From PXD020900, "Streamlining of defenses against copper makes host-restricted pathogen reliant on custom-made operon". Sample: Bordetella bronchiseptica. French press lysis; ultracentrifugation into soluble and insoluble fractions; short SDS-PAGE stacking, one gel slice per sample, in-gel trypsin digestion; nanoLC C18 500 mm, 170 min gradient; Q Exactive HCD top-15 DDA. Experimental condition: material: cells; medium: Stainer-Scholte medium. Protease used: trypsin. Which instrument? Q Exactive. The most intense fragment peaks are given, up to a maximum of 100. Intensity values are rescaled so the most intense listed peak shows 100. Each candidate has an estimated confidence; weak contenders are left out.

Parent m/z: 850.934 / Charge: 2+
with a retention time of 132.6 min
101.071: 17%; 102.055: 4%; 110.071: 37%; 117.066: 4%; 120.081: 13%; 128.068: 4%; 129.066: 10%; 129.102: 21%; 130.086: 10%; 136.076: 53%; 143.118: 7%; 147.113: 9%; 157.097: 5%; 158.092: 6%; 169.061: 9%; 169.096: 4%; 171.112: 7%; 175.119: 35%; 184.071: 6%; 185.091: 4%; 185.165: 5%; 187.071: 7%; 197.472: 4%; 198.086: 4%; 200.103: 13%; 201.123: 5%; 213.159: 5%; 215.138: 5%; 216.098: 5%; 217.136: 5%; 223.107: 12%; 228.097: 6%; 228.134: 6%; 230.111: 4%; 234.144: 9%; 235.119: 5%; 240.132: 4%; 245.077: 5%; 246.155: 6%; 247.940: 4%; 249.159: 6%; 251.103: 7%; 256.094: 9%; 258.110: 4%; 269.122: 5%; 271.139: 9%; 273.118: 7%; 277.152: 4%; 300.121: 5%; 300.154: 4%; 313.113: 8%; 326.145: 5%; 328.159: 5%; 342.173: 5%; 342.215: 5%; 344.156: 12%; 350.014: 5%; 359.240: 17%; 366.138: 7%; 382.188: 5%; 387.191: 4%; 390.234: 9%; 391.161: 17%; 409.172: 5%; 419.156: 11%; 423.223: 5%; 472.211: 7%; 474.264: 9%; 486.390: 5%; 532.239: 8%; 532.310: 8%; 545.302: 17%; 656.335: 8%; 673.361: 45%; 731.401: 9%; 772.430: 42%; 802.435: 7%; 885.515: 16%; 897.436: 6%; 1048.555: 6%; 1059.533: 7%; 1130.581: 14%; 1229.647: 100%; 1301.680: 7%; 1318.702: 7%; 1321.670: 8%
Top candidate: GSGAQAVAEQAAQAAGVSK
P(correct): 90%
Other possibilities: GSGAAQVAEQAAQAAGVSK (5%)
Formula: C69H117N23O27
Backbone bonds with an ion: 10 of 18
Organism: Bordetella bronchiseptica
Order not fixed by the main ion series: G1-A4, Q5-A6, E9-Q10, A12-Q13, G16-V17
Assignments (first sequence): 147.113 is y1, 234.144 is y2, 390.234 is y4, 532.310 is y6, 731.401 is y8, 802.435 is y9, 1059.533 is y11, 1130.581 is y12, 1229.647 is y13, 273.118 is b4, 472.211 is b6, 129.102 is y1-H2O, 130.086 is y1-NH3, 184.071 is b3-H2O, 117.066 is a2, 198.086 is internal SGA-H2O, 200.103 is internal AAG, 216.098 is internal SGA, 228.134 is internal AGV, 271.139 is internal AQA, 300.154 is internal VAE, 328.159 is internal GAQA, 344.156 is internal SGAQ, 101.071 is immonium Q, 102.055 is immonium E